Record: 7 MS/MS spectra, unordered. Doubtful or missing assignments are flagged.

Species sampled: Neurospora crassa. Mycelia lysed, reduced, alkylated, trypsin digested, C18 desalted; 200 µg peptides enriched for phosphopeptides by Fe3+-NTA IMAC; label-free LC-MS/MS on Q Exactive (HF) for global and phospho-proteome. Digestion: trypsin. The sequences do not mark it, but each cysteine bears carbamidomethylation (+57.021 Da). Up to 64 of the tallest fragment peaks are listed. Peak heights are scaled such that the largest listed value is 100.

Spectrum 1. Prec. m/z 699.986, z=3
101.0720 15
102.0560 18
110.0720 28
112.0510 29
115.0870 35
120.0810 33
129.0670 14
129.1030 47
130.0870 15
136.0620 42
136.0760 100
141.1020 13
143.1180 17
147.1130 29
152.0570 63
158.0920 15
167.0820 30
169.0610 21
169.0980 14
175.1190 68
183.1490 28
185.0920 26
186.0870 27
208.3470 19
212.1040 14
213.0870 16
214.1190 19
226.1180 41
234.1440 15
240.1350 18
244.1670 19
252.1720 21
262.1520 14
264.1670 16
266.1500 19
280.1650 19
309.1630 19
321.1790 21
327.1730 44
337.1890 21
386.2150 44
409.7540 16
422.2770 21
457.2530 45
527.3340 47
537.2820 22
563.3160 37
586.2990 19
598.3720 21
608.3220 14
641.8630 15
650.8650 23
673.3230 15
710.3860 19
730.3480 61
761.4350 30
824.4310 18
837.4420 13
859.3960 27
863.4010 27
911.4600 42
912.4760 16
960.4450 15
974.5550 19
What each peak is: {"y1 +R": 175.12, "y3 +PN": 386.22, "y4 +A": 457.25, "y5 +E": 586.30, "y6 +S": 673.32, "y7 +G": 730.35, "y8 +E": 859.40, "y9 +T": 960.45, "y1-17": 158.09, "b3-98": 240.14, "b4-98": 337.19, "a2": 143.12, "imm E": 102.06, "imm Y": 136.08}
Putative IDs:
* GLS[+79.9663]PIPSVSGYTEGSEAPNR (prob. 0.60)
* GLSPIPS[+79.9663]VSGYTEGSEAPNR (prob. 0.15)
* GLSPIPSVS[+79.9663]GYTEGSEAPNR (prob. 0.15)
* GLSPIPSVSGY[+79.9663]TEGSEAPNR (prob. 0.05)
Species: Neurospora crassa
Measured neutral mass: 2096.936 Da

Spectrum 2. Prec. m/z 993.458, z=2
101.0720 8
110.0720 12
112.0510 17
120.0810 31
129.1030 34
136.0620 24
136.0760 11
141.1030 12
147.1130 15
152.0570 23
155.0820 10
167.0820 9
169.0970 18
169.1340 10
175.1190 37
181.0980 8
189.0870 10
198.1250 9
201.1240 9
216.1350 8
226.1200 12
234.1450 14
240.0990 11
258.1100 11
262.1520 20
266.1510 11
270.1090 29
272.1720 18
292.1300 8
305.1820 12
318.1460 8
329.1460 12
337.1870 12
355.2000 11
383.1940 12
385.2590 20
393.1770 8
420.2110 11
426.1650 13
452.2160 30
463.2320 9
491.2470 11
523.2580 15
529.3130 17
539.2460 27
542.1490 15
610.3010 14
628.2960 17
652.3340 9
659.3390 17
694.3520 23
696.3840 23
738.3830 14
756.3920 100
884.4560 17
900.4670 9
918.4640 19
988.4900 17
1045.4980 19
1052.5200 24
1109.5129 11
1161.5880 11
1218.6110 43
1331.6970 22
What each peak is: {"y1 +R": 175.12, "y2 +S": 262.15, "y5 +PAV": 529.31, "y9": 918.46, "y12 +GSV": 1161.59, "y13 +G": 1218.61, "y14 +I": 1331.70, "b5": 542.15, "y9-18": 900.47, "b3-98": 258.11, "b4-98": 329.15}
Putative IDs:
* S[+79.9663]STADIIGGSVSSNTPAVSR (prob. 0.50)
* SS[+79.9663]TADIIGGSVSSNTPAVSR (prob. 0.25)
* SST[+79.9663]ADIIGGSVSSNTPAVSR (prob. 0.20)
Species: Neurospora crassa
Measured neutral mass: 1984.901 Da

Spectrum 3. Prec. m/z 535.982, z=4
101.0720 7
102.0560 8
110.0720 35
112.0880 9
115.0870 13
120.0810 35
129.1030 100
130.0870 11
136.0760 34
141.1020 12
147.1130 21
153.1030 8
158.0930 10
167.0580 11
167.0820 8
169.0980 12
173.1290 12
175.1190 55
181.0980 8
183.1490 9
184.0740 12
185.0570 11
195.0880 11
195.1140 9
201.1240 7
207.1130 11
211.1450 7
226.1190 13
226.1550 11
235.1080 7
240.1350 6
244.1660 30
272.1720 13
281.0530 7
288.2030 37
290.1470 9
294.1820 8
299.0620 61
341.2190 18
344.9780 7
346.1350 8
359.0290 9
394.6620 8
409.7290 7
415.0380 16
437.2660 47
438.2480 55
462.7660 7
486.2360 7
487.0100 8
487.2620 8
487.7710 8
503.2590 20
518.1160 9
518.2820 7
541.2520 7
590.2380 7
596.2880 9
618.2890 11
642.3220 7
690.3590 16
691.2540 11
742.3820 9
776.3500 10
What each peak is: {"y1 +R": 175.12, "y2 +D": 290.15, "y3^2 +V": 195.11, "y4 +N": 503.26, "y5 +D": 618.29, "y7 +GT": 776.35, "b2 +GH": 195.09, "y1-17": 158.09, "y4-17": 486.24, "b6-98": 691.25, "b6-98^2": 346.14, "b7-98^2": 394.66, "b10-18^2": 590.24, "int. PAG": 226.12, "imm E": 102.06, "imm H": 110.07, "imm R-17": 112.09}
Putative IDs:
* GHEM[+15.9949]HT[+79.9663]PPLTPAGTDNVDR (prob. 0.95)
Formula: C85H134N27O34PS
Cleavages seen: 7 of 18
Species: Neurospora crassa
Measured neutral mass: 2139.899 Da

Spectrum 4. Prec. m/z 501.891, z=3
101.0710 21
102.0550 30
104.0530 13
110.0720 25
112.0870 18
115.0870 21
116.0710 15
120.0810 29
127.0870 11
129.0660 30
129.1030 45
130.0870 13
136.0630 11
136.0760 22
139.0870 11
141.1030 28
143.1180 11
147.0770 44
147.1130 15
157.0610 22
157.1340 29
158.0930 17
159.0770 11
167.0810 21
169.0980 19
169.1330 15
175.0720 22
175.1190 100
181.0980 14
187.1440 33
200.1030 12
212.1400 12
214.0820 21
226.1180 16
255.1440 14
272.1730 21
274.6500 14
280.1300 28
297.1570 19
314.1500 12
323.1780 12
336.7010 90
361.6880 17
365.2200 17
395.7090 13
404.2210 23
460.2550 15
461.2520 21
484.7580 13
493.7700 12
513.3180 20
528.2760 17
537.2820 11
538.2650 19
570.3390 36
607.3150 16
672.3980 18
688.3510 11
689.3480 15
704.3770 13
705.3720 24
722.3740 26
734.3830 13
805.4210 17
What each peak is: {"y1 +R": 175.12, "y5": 672.40, "y5^2": 336.70, "b2 +SS": 175.07, "y1-17": 158.09, "y9-98^2": 493.77, "y10-98^2": 537.28, "b2-18": 157.06, "b3-18": 214.08, "a2": 147.08, "imm R-17": 112.09, "imm F": 120.08}
Putative IDs:
* SSGTSGSST[+79.9663]PPFRR (prob. 0.30)
* SSGTSGS[+79.9663]STPPFRR (prob. 0.20)
* SSGTSGSS[+79.9663]TPPFRR (prob. 0.20)
* SSGTS[+79.9663]GSSTPPFRR (prob. 0.15)
Species: Neurospora crassa
Measured neutral mass: 1502.651 Da

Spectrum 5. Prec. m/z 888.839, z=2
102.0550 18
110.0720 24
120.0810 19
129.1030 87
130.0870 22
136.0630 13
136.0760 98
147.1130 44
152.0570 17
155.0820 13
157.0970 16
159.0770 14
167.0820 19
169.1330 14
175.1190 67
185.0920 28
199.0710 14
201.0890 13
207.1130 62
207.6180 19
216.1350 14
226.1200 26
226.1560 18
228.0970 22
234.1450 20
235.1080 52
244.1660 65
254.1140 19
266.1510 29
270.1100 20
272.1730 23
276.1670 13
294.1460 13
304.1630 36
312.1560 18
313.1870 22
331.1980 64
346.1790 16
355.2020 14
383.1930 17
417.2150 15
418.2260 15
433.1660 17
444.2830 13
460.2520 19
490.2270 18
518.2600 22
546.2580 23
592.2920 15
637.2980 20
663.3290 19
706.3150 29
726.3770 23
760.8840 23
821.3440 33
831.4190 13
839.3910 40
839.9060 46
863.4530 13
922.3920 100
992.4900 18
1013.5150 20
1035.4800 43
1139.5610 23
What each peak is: {"y1 +R": 175.12, "y2 +E": 304.16, "y4 +GE": 490.23, "y5 +F": 637.30, "b2 +YA": 235.11, "y6-98": 706.32, "y7-98": 821.34, "y8-98": 922.39, "y9-98": 1035.48, "b5-98": 546.26, "a2": 207.11, "imm E": 102.06, "imm F": 120.08, "imm Y": 136.08}
Putative IDs:
* YAES[+79.9663]LITDS[+79.9663]FGEER (prob. 0.98)
Formula: C70H107N17O33P2
Cleavages seen: 5 of 13
Species: Neurospora crassa
Measured neutral mass: 1775.663 Da

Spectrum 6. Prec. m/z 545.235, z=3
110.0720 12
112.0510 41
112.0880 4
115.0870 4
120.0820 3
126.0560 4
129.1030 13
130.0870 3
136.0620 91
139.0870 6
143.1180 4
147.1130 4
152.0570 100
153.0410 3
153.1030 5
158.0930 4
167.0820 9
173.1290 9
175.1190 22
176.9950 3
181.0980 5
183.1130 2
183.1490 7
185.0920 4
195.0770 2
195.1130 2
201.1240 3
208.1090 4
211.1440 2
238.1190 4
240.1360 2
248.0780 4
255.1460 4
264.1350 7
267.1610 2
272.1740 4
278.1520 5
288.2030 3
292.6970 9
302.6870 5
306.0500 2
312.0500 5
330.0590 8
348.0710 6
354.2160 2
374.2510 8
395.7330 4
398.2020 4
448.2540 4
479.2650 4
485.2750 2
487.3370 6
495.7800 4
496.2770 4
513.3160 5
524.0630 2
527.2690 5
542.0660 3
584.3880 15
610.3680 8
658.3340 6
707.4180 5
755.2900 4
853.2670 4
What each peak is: {"y1 +R": 175.12, "y3 +AK": 374.25, "y4 +I": 487.34, "y5 +P": 584.39, "y5^2": 292.70, "y1-17": 158.09, "b2-18": 240.14, "b3-18^2": 185.09, "b7-98": 853.27, "imm R-17": 112.09}
Putative IDs:
* KEES[+79.9663]DS[+79.9663]DVPIAKR (prob. 0.90)
Formula: C61H106N18O30P2
Cleavages seen: 4 of 12
Species: Neurospora crassa
Measured neutral mass: 1632.683 Da

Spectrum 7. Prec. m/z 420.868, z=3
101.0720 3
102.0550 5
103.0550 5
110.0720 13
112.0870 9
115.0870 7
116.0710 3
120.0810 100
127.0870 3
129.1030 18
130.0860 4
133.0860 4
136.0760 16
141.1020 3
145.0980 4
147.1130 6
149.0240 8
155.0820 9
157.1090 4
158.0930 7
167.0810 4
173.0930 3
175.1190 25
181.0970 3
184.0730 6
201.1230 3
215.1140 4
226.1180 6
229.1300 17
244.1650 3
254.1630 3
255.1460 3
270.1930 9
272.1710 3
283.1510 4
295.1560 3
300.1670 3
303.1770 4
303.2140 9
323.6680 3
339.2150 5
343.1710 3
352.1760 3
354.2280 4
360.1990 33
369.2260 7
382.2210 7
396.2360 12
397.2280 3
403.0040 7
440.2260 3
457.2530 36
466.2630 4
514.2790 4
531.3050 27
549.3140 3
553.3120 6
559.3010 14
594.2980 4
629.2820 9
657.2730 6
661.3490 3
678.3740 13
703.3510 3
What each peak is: {"y1 +R": 175.12, "y3 +AG": 303.18, "y4 +G": 360.20, "y5 +P": 457.25, "y5^2": 229.13, "b2 +RL": 270.19, "b5 +S[+79.9663]GY": 657.27, "y1-18": 157.11, "y1-17": 158.09, "y2-17": 215.11, "y4-17": 343.17, "y5-17": 440.23, "b2-17^2": 127.09, "b3-98": 339.22, "b4-98": 396.24, "b5-98": 559.30, "a5": 629.28, "int. PG": 155.08, "int. PGA": 226.12, "imm R-17": 112.09, "imm F": 120.08, "imm Y": 136.08}
Putative IDs:
* RLS[+79.9663]GYFPGAGR (prob. 0.99)
Formula: C53H82N17O17P
Cleavages seen: 6 of 10
Species: Neurospora crassa
Measured neutral mass: 1259.582 Da